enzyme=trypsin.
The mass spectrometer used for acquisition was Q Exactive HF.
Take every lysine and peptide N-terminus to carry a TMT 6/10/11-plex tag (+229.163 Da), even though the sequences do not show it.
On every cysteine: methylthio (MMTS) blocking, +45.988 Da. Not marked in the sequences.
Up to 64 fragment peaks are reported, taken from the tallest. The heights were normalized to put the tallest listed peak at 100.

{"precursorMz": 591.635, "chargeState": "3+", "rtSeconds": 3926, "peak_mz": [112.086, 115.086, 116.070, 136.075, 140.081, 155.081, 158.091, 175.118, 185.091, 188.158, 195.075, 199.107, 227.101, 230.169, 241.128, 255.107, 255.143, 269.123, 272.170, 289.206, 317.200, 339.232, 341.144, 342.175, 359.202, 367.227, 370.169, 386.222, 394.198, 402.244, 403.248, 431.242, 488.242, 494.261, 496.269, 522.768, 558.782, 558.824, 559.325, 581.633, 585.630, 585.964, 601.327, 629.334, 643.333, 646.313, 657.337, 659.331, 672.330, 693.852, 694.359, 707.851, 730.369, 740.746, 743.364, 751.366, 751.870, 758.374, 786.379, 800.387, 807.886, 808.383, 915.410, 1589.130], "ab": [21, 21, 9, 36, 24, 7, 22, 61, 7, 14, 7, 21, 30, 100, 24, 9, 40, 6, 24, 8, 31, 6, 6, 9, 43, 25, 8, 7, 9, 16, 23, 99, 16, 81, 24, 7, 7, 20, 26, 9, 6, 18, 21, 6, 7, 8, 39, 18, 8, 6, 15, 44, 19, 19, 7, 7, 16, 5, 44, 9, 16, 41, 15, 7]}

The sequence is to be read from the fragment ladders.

The precursor m/z of 591.635 at charge 3+ translates to a neutral mass of 1771.883 Da.

y series | from C-terminus | start H2O + H+ (19.018):
y1 175.118: +156.100 = R
y2 272.170: +97.052 = P
y3 359.202: +87.032 = S
y4 488.242: +129.040 = E
y5 601.327: +113.085 = L/I
y6 730.369: +129.042 = E
From the end of the y ladder to the whole peptide (MH+): 1042.52 = a stretch that the mass alone does not identify

In the b series, reading runs from the N-terminus and begins at a proton (1.007):
b1 317.200: +316.193 = S with the terminal +229.16
b2 431.242: +114.042 = N
b4 657.337: +226.095 = maybe E + P; order not shown
b5 786.379: +129.042 = E

The complement of y 730.369 lies 257.15 from b 786.379: maybe R + T; order not shown

Sequence with mass gaps: SN{226.095}E{257.15}ELESPR. Mass does not tell L from I, so L stands for either.

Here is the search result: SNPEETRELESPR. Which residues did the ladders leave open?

226.095 = PE (calculated 226.095)
257.15 = TR (calculated 257.149)
Calculated mass 1771.890 Da; observed 1771.883 Da.

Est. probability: 99%
Peak assignments: 112.086 = imm(R-NH3), 158.091 = y1-NH3, 175.118 = y1, 185.091 = internal SP, 199.107 = internal PE-CO, 227.101 = internal PE, 230.169 = whole tag, 255.143 = y2-NH3, 272.170 = y2, 289.206 = a1, 317.200 = b1, 341.144 = internal NPE, 342.175 = y3-NH3, 359.202 = y3, 403.248 = a2, 431.242 = b2, 488.242 = y4, 494.261 = y8²⁺, 558.782 = y9²⁺, 585.630 = precursor-H2O³⁺, 585.964 = precursor-NH3³⁺, 601.327 = y5, 643.333 = b9²⁺, 657.337 = b4, 707.851 = b10²⁺, 730.369 = y6, 751.366 = b11²⁺, 786.379 = b5